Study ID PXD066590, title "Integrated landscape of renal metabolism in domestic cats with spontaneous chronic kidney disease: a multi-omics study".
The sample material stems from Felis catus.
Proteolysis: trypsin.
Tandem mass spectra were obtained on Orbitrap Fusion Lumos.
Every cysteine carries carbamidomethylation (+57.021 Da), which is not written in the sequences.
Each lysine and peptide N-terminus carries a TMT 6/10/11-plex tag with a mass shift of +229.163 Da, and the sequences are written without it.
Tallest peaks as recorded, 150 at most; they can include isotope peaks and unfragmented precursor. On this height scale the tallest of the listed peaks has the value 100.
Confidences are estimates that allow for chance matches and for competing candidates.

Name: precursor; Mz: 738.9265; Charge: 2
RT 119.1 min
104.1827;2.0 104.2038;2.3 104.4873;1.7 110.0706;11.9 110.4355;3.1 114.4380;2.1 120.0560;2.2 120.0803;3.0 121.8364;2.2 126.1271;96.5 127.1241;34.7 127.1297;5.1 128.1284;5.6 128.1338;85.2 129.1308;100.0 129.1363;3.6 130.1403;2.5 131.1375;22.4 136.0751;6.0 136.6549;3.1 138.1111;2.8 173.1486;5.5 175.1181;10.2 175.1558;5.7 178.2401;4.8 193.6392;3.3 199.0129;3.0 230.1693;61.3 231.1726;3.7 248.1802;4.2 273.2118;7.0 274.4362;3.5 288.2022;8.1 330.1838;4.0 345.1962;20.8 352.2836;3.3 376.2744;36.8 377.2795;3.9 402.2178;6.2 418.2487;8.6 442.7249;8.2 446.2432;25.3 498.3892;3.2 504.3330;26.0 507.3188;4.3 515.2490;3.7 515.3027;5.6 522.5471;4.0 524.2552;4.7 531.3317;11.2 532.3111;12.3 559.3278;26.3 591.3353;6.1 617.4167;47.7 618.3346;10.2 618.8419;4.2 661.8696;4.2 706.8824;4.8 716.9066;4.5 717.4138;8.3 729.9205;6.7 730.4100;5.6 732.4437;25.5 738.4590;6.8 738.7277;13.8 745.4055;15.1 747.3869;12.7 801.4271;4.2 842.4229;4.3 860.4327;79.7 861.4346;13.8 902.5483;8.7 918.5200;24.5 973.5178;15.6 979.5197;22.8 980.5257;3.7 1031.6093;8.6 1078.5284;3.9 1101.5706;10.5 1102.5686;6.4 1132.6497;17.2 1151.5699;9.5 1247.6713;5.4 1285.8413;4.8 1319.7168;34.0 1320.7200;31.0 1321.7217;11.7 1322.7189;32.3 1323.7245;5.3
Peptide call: DTLWDIQK
Confidence: 99%
Calculated monoisotopic mass: 1475.8390 Da; Explained intensity: 68%; From protein: L-lactate dehydrogenase (LDHB, A0ABI7YQD8); Position in protein: 339-346; Taxon: Felis catus; Observed mass: 1475.838 Da; Order not shown by the fragments: none
Interpreted peaks: 126.1271 [reporter ion] | 127.1241 [reporter ion] | 127.1297 [reporter ion] | 128.1284 [reporter ion] | 128.1338 [reporter ion] | 129.1308 [reporter ion] | 129.1363 [reporter ion] | 130.1403 [reporter ion] | 131.1375 [reporter ion] | 230.1693 [cleaved tag] | 231.1726 [cleaved tag M+1] | 345.1962 [b1] | 376.2744 [y1] | 377.2795 [y1 M+1] | 418.2487 [a2] | 446.2432 [b2] | 504.3330 [y2] | 531.3317 [a3] | 559.3278 [b3] | 617.4167 [y3] | 717.4138 [a4] | 729.9205 [parent-H2O^2] | 730.4100 [parent-NH3^2] | 732.4437 [y4] | 745.4055 [b4] | 842.4229 [b5-H2O] | 860.4327 [b5] | 861.4346 [b5 M+1] | 918.5200 [y5] | 973.5178 [b6] | 1031.6093 [y6] | 1101.5706 [b7] | 1102.5686 [b7 M+1] | 1132.6497 [y7]